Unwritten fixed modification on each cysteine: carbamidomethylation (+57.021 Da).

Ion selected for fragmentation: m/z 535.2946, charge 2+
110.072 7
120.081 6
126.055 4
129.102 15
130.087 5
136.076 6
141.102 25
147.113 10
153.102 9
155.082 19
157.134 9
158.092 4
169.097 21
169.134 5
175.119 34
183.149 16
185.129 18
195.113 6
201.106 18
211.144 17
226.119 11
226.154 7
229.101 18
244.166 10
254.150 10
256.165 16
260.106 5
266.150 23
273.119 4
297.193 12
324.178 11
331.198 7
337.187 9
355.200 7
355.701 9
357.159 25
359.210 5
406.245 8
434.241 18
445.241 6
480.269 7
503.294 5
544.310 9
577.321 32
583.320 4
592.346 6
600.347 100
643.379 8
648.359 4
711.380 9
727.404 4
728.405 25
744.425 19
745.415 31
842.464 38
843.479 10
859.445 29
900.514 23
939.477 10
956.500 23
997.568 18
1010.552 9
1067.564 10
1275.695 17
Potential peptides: {"LPMQPASVAR": "99%"}
Modified residues: none; Elemental formula: C46H80N14O13S; Calculated mass: 1068.5750 Da; Error: -0.3 ppm; Matched intensity: 35%; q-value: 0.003; Precursor neutral mass: 1068.575 Da; Order taken from the database: A6-A9
Identified fragments: {"y1": 175.12, "y5": 503.29, "y6": 600.35, "y7": 728.41, "y8": 859.45, "y9": 956.50, "b2": 211.14, "y1-17": 158.09, "y6-17": 583.32, "y7-17": 711.38, "y7-18^2": 355.70, "y9-17": 939.48, "b3-18": 324.18, "a2": 183.15, "internal PASV": 355.20, "internal PMQ": 357.16}

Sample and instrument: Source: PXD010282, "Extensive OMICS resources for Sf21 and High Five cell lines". The study's record names Spodoptera frugiperda and Trichoplusia ni. Sample conditions: strain: Sf21; material: cells; extract: tryptic peptides, high pH reversed-phase prefractionated; method: MaxQuant Andromeda peak list, HCD FTMS. For digestion, trypsin was used. Fragment peaks have been charge-reduced to 1+ wherever their charge could be determined.